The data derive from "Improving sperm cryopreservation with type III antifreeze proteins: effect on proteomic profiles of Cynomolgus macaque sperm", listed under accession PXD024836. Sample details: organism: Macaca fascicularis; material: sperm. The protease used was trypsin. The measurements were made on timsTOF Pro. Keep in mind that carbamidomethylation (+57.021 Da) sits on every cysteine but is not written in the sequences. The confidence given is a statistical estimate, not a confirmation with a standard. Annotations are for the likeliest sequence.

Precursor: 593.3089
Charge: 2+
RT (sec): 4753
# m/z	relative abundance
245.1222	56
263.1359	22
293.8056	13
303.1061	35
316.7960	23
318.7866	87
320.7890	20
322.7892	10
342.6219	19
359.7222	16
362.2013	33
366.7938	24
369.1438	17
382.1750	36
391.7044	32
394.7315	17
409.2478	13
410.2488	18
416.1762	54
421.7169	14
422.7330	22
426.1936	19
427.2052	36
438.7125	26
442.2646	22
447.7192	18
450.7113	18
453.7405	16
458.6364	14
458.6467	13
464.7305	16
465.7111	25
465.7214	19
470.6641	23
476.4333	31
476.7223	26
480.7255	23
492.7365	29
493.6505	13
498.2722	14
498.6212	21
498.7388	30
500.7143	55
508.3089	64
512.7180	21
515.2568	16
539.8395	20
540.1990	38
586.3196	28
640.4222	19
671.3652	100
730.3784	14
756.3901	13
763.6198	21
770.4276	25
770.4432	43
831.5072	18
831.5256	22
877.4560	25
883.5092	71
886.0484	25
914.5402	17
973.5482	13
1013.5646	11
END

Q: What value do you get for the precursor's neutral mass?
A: The neutral mass is 1184.603 Da, from (m/z − 1.00728) × 2.

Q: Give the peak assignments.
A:
ion	m/z
y3	409.2478
y4	508.3089
y5	671.3652
y6	770.4432
y7 2+	442.2646
b2	303.1061
b4	515.2568
y8-NH3 2+	498.2722

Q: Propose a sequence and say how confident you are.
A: [+42.0106]-MEIVYVYVK (confidence 99%)

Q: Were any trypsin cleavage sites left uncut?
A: No missed sites.